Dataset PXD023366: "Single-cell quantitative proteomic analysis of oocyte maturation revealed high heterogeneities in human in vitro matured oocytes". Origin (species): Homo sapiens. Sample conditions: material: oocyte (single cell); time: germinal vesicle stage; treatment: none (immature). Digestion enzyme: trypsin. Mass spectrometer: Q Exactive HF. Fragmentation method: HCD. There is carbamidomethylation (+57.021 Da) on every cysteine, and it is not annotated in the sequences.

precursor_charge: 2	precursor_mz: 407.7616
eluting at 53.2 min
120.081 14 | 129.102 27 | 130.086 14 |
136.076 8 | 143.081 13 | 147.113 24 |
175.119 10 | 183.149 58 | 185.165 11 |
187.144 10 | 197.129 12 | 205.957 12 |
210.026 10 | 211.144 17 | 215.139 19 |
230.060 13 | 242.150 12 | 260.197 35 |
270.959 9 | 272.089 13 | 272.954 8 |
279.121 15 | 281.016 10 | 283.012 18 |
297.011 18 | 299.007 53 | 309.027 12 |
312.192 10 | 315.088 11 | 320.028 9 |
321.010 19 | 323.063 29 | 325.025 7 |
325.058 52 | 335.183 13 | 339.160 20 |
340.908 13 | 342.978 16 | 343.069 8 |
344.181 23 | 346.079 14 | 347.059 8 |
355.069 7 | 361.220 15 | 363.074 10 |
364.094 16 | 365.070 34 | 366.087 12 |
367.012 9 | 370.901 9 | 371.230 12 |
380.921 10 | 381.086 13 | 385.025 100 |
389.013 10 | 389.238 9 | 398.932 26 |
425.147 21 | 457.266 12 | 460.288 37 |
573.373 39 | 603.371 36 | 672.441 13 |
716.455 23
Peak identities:
- 175.119: y1+ +R
- 361.220: y3+ +VS
- 460.288: y4+ +V
- 573.373: y5+ +L
- 672.441: y6+ +V
- 143.081: b2+ +AA
- 242.150: b3+ +V
Candidate: AAVLVVSR
Match confidence: 0.75
Observed mass: 813.509 Da